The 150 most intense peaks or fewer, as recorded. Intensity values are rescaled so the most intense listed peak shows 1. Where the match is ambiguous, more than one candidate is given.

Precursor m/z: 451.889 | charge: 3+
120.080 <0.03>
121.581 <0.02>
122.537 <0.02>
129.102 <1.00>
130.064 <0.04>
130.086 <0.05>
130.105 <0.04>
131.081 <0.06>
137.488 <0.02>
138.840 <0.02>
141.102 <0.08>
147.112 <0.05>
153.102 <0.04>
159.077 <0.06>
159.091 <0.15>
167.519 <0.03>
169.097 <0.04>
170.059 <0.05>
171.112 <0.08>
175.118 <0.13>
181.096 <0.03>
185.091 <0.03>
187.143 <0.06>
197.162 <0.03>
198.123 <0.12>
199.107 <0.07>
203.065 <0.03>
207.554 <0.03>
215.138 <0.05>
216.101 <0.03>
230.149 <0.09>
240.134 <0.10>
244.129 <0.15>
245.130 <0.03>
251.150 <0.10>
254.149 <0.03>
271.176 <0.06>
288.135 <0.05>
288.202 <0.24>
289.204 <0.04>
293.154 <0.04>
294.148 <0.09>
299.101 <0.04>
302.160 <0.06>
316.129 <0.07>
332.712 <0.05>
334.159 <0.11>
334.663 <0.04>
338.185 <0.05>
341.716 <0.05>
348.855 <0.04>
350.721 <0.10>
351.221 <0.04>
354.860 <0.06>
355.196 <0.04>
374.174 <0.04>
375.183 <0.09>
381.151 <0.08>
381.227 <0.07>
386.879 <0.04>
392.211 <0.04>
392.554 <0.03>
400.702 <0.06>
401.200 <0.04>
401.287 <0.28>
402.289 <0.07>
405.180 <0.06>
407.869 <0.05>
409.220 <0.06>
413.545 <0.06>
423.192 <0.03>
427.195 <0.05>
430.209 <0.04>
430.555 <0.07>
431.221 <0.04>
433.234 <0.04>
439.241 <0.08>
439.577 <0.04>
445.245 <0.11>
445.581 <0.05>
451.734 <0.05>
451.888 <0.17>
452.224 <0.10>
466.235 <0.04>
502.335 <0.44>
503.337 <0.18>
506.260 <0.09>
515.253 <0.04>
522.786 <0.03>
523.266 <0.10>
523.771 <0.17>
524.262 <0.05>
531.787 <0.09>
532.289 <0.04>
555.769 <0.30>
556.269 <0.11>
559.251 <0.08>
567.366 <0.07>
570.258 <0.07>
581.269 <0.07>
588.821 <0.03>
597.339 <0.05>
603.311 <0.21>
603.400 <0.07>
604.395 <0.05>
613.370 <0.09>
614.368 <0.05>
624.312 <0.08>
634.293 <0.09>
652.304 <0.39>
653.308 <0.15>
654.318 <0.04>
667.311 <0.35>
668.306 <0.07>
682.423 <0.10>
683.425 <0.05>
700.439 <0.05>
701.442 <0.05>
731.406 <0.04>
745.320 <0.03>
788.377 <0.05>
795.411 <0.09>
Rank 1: GK(cm)WEKPFEM(ox)K (likely)
Neutral mass: 1352.645 Da
Identified fragments: Imm-F 120.080 | y1-H2O 129.102 | y1-NH3 130.086 | y1-H2O M+1 130.105 | y1 147.112 | Imm-W 159.091 | y2-CH4SO 230.149 | b2 244.129 | b2 M+1 245.130 | y2 294.148 | y5-CH4SO^2+ 302.160 | y5^2+ 334.159 | y5^2+ M+1 334.663 | y3-H2O 405.180 | y3 423.192 | b3 430.209 | precursor-CH4SO^3+ 430.555 | precursor^3+ 451.888 | precursor^3+ M+1 452.224 | b7^2+ 466.235 | y4-CH4SO 506.260 | y8-CH4SO^2+ 523.771 | y8^2+ 555.769 | y8^2+ M+1 556.269 | b4 559.251 | y4 570.258 | y5-CH4SO 603.311 | y5 667.311 | y6-CH4SO 731.406 | y6 795.411

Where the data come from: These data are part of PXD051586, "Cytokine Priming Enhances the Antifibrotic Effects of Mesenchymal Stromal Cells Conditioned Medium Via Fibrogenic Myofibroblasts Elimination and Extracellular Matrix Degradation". Sample: Homo sapiens. Conditioned medium concentrated on 3 kDa filters, protein quantified by Bradford, trypsin digestion; label-free LC-MS/MS on Ultimate 3000 HPLC with Orbitrap Fusion; Mascot search against human SwissProt. Conditions of this sample: strain: adipose-derived mesenchymal stromal cells; material: conditioned medium; treatment: none (resting); extract: proteins retained on 3 kDa filter. Digestion was done with trypsin. Acquired on Orbitrap Fusion.